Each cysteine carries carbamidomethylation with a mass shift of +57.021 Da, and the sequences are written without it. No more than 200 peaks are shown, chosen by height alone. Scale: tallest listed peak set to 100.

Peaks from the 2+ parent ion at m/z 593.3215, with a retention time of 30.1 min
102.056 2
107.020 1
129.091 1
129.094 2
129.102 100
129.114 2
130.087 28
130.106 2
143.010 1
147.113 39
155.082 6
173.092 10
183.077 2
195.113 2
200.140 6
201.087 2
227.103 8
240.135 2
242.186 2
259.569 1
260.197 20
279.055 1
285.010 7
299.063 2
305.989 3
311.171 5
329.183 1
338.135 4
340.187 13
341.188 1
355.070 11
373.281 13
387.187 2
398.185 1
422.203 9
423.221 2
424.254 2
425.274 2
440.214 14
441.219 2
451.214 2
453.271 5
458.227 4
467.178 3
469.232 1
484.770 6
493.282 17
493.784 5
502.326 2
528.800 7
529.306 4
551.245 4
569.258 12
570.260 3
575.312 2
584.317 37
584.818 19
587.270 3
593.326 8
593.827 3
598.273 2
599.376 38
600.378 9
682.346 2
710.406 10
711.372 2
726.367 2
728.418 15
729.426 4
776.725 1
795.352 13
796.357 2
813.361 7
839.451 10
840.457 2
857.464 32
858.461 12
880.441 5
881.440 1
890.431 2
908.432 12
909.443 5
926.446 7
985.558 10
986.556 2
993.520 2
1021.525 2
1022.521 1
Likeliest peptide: EAKEEPELLK
Confidence in the match: near certain, 99%
Mods: none
Molecular formula: C52H88N12O19
Calculated mass: 1184.6289 Da
Error: -0.4 ppm
Cleavages seen: 9 of 9
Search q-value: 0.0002
Precursor neutral mass: 1184.628 Da
Order not fixed by the main ion series: none
Fragment annotation: 102.056 -> a1, 129.102 -> y1-18, 130.087 -> y1-17, 130.106 -> y1-18 13C, 147.113 -> y1, 173.092 -> a2, 183.077 -> b2-18, 200.140 -> int(AK), 201.087 -> b2, 227.103 -> int(EP), 242.186 -> y2-18, 260.197 -> y2, 311.171 -> b3-18, 329.183 -> b3, 340.187 -> int(PEL), 341.188 -> int(PEL) 13C, 373.281 -> y3, 387.187 -> int(KEE), 440.214 -> b4-18, 441.219 -> b4-18 13C, 453.271 -> int(PELL), 458.227 -> b4, 469.232 -> int(EPEL), 484.770 -> y8-17^2+, 493.282 -> y8^2+, 493.784 -> y8^2+ 13C, 502.326 -> y4, 528.800 -> y9^2+, 529.306 -> y9^2+ 13C, 569.258 -> b5-18, 570.260 -> b5-18 13C, 584.317 -> prec-18^2+, 584.818 -> prec-18^2+ 13C, 587.270 -> b5, 593.326 -> prec^2+, 593.827 -> prec^2+ 13C, 599.376 -> y5, 600.378 -> y5 13C, 710.406 -> y6-18, 728.418 -> y6, 729.426 -> y6 13C, 795.352 -> b7-18, 796.357 -> b7-18 13C, 813.361 -> b7, 839.451 -> y7-18, 840.457 -> y7-18 13C, 857.464 -> y7, 858.461 -> y7 13C, 908.432 -> b8-18, 909.443 -> b8-18 13C, 926.446 -> b8, 985.558 -> y8, 986.556 -> y8 13C, 1021.525 -> b9-18, 1022.521 -> b9-18 13C

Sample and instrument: Organism(s): Clostridioides difficile 630. Conditions of this sample: strain: 630; material: spores; extract: total spore proteins, urea 8 M. Proteolytic enzyme: trypsin. MS2 spectra: HCD, acquired on Q Exactive HF.